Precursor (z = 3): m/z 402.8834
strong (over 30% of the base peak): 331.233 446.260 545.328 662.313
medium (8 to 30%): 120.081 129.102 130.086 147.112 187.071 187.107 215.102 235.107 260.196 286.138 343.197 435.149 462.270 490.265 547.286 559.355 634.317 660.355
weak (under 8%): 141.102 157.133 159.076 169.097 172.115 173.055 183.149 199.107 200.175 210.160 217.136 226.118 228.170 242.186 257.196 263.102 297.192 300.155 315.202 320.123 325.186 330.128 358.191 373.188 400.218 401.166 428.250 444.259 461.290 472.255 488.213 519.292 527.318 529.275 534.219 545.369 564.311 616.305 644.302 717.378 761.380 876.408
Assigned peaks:
120.081 imm. F
129.102 y1-H2O
130.086 y1-NH3
147.112 y1
159.076 internal DA-CO
173.055 internal GD
187.071 internal DA
187.107 internal VD-CO
200.175 a2
210.160 b2-H2O
215.102 internal VD
228.170 b2
235.107 internal DF-CO
242.186 y2-H2O
260.196 y2
263.102 internal DF
286.138 internal VDA
300.155 internal DAL
315.202 a3
320.123 internal DFG
325.186 b3-H2O
330.128 internal DVD
331.233 y3
343.197 b3
401.166 internal DVDA
428.250 y4-H2O
435.149 internal DFGD
446.260 y4
462.270 a4
472.255 b4-H2O
490.265 b4
519.292 a5
527.318 y5-H2O
529.275 b5-H2O
545.328 y5
547.286 b5
634.317 a6
644.302 b6-H2O
660.355 y6
662.313 b6
717.378 y7
761.380 b7
876.408 b8
Peptide candidates:
1) KVDFGDVDALK (99%)
Modified residues: none; Formula: C54H87N13O18; Precursor mass error: -0.7 ppm; Bonds covered: 9 of 10; From protein: Ornithine aminotransferase 2 (rocD2, P60297); Organism: Staphylococcus aureus; Neutral mass: 1205.628 Da

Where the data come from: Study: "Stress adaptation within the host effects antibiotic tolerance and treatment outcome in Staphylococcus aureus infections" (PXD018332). The origin of the sample is Staphylococcus aureus. Sample conditions: extract: insoluble protein fraction, trypsin digest. The digesting enzyme was trypsin. Run on Q Exactive.